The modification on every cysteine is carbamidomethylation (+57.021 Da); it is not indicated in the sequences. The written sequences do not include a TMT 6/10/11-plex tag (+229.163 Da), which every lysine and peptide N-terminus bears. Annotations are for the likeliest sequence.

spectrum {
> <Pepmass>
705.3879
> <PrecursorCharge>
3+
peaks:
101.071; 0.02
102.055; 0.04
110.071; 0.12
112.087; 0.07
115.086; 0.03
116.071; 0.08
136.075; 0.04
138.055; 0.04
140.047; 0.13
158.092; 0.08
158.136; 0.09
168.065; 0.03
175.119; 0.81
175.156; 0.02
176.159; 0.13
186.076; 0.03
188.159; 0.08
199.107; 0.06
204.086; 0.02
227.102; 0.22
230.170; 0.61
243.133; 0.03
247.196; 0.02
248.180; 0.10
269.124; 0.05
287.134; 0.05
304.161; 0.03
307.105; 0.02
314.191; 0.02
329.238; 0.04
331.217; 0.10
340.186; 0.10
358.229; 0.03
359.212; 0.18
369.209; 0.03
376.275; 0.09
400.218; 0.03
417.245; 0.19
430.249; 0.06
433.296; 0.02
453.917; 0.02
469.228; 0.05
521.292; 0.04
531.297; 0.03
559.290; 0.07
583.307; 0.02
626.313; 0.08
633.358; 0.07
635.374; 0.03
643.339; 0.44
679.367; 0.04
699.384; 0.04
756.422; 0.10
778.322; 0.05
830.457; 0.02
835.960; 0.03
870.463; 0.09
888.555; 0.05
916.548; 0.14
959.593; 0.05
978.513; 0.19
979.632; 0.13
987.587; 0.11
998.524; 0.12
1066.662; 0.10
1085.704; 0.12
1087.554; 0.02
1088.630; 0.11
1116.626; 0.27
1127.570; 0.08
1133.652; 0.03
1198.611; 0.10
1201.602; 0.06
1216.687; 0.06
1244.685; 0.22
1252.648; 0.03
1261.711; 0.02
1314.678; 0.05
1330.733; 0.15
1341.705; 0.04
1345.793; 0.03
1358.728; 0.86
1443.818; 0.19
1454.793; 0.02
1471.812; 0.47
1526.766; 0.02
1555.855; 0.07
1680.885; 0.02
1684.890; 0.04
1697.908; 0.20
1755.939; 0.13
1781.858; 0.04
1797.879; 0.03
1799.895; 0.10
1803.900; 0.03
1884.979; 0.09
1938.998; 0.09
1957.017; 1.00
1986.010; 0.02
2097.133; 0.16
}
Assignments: 101.071 -> immonium Q; 102.055 -> immonium E; 112.087 -> immonium R-NH3; 158.092 -> y1-NH3+; 175.119 -> y1+; 199.107 -> int. PE-CO; 227.102 -> int. PE; 230.170 -> intact tag; 243.133 -> int. EI; 287.134 -> y2-NH3+; 304.161 -> y2+; 331.217 -> a1+; 340.186 -> int. IPE; 359.212 -> b1+; 400.218 -> y3-NH3+; 417.245 -> y3+; 430.249 -> b2+; 469.228 -> int. PEIE; 531.297 -> a3+; 559.290 -> b3+; 626.313 -> y5-NH3+; 643.339 -> y5+; 699.384 -> precursor-H2O+++; 756.422 -> y6+; 870.463 -> y7+; 888.555 -> a4+; 916.548 -> b4+; 959.593 -> a5+; 987.587 -> b5+; 998.524 -> y8+; 1088.630 -> a6+; 1116.626 -> b6+; 1127.570 -> y9+; 1198.611 -> y10+; 1216.687 -> a7+; 1244.685 -> b7+; 1330.733 -> a8+; 1341.705 -> b8-NH3+; 1358.728 -> b8+; 1443.818 -> a9+; 1454.793 -> b9-NH3+; 1471.812 -> b9+; 1555.855 -> y11+; 1680.885 -> b11-NH3+; 1684.890 -> y12+; 1697.908 -> b11+; 1755.939 -> y13+
Proposed sequence: EAEKAEQNIPEIER (confidence 0.99)
Mods: only the fixed ones | Calculated monoisotopic mass: 2113.1421 Da | Precursor error: -0.1 ppm | Matched intensity: 64% | Backbone bonds with an ion: 12 of 13 | From protein: Laminin subunit gamma-1 (NEMVEDRAFT_v1g119462, A7SIF3) | Residues whose order the peaks leave open: P10-E11

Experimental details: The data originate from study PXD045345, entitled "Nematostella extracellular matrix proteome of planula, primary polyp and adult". Sample species: Nematostella vectensis. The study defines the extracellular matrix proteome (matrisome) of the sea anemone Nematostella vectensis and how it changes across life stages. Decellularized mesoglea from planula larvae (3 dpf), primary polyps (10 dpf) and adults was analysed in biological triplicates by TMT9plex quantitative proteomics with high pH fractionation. Conditions of this sample: material: decellularized mesoglea (extracellular matrix). Digestion was done with trypsin. Instrument of acquisition: Q Exactive.